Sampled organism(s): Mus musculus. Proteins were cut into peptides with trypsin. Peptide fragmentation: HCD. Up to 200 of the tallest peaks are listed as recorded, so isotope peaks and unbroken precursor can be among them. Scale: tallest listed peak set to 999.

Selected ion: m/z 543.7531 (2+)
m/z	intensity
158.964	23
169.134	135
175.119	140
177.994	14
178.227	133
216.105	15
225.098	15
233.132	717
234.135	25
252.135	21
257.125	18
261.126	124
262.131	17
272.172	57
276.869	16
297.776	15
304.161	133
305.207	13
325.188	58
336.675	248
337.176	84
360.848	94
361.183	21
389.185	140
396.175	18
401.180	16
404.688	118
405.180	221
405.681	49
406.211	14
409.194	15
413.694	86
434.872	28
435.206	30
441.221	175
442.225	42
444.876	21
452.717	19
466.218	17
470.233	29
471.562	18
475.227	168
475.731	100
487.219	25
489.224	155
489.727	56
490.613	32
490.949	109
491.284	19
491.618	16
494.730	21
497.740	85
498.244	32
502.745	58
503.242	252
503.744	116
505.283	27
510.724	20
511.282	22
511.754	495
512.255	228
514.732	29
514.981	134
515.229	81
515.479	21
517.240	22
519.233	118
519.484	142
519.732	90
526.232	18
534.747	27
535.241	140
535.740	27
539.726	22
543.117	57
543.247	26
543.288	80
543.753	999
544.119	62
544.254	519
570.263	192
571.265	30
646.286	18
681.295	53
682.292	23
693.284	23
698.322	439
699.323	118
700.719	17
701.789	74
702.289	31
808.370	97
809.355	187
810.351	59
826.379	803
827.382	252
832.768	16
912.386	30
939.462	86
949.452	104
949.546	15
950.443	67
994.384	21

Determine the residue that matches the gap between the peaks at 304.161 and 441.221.
Here the gap is 137.060, a match for histidine (H) with its residue mass of 137.059.

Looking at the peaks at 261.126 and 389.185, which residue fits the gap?
It works out to 128.059, which fits glutamine (Q) (residue mass 128.059).

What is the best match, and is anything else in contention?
{"M[+15.9949]IQQEHER": "near certain"}

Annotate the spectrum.
175.119 [y1] | 233.132 [a2] | 234.135 [a2 isotope] | 257.125 [internal QQ] | 261.126 [b2] | 262.131 [b2 isotope] | 304.161 [y2] | 325.188 [b3-CH4SO] | 389.185 [b3] | 404.688 [y6-H2O++] | 405.180 [y6-NH3++] | 405.681 [y6-NH3++ isotope] | 413.694 [y6++] | 441.221 [y3] | 442.225 [y3 isotope] | 470.233 [y7++] | 511.754 [parent-CH4SO++] | 512.255 [parent-CH4SO++ isotope] | 517.240 [b4] | 534.747 [parent-H2O++] | 535.241 [parent-NH3++] | 535.740 [parent-NH3++ isotope] | 543.753 [parent++] | 544.254 [parent++ isotope] | 570.263 [y4] | 571.265 [y4 isotope] | 646.286 [b5] | 681.295 [y5-NH3] | 682.292 [y5-NH3 isotope] | 698.322 [y5] | 699.323 [y5 isotope] | 808.370 [y6-H2O] | 809.355 [y6-NH3] | 826.379 [y6] | 827.382 [y6 isotope] | 912.386 [b7] | 939.462 [y7]